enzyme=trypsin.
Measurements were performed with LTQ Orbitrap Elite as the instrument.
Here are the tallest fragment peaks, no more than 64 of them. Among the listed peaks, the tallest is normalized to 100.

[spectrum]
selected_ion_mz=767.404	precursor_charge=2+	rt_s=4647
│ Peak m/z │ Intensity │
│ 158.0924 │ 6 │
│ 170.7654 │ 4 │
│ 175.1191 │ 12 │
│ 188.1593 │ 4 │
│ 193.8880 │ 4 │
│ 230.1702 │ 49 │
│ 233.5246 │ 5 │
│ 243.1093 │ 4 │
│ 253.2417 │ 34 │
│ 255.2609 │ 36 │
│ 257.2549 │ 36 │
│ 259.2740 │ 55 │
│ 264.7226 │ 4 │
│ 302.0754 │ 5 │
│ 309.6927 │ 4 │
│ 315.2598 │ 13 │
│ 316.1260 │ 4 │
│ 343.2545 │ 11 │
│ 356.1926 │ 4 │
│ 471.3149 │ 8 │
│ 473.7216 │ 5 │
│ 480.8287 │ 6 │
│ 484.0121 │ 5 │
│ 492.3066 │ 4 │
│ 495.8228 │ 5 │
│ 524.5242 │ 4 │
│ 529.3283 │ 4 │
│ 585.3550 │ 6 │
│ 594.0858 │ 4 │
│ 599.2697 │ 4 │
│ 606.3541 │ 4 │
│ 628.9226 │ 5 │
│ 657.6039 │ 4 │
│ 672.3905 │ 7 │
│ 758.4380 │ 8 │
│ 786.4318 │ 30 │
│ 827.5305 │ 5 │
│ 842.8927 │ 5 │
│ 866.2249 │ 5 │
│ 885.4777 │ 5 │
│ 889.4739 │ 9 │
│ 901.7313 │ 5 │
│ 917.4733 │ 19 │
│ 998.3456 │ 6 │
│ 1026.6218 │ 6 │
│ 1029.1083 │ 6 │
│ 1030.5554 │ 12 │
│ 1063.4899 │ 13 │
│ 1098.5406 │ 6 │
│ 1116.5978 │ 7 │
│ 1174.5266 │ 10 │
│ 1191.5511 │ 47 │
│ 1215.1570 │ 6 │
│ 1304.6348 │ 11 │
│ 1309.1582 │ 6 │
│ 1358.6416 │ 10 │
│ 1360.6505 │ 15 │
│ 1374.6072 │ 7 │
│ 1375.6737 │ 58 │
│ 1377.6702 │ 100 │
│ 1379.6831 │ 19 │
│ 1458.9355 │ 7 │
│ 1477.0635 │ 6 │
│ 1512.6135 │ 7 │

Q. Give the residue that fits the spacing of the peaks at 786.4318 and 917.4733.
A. Gap: 131.0415 | Match: methionine (M) | Residue mass: 131.0405

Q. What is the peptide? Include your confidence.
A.
1. (tmt)-IQNSNMLNQSR (99%)

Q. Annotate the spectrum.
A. 158.0924 [y1-NH3], 175.1191 [y1], 230.1702 [cleaved tag], 315.2598 [a1], 316.1260 [internal NSN], 343.2545 [b1], 356.1926 [internal LNQ], 471.3149 [b2], 585.3550 [b3], 672.3905 [b4], 758.4380 [a5], 786.4318 [b5], 889.4739 [a6], 917.4733 [b6], 1030.5554 [b7], 1063.4899 [y9], 1174.5266 [y10-NH3], 1191.5511 [y10]